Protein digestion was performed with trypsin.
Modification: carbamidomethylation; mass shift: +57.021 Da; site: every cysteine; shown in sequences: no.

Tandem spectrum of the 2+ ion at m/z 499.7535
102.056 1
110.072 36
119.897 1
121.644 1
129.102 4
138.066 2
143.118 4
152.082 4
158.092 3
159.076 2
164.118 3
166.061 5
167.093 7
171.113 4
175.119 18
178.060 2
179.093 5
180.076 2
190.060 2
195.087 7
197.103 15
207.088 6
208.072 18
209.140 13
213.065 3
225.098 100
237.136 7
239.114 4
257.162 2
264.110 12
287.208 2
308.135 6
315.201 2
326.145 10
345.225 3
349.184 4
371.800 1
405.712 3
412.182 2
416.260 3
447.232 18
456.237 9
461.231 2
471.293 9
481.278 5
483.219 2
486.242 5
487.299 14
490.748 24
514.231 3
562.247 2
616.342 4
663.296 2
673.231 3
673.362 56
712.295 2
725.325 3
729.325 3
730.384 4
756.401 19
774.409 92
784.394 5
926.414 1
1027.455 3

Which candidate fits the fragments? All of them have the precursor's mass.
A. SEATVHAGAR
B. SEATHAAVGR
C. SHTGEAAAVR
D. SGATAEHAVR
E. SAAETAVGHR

Option C.

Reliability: 99%
Peak labels: 102.056 = immonium E | 110.072 = immonium H | 143.118 = internal AV-CO | 158.092 = y1-NH3 | 159.076 = internal TG | 171.113 = internal AV | 175.119 = y1 | 197.103 = a2 | 207.088 = b2-H2O | 225.098 = b2 | 239.114 = internal HT | 257.162 = y2-NH3 | 308.135 = b3-H2O | 326.145 = b3 | 345.225 = y3 | 416.260 = y4 | 447.232 = y9-H2O^2 | 456.237 = y9^2 | 487.299 = y5 | 490.748 = parent-H2O^2 | 616.342 = y6 | 673.362 = y7 | 725.325 = b8 | 756.401 = y8-H2O | 774.409 = y8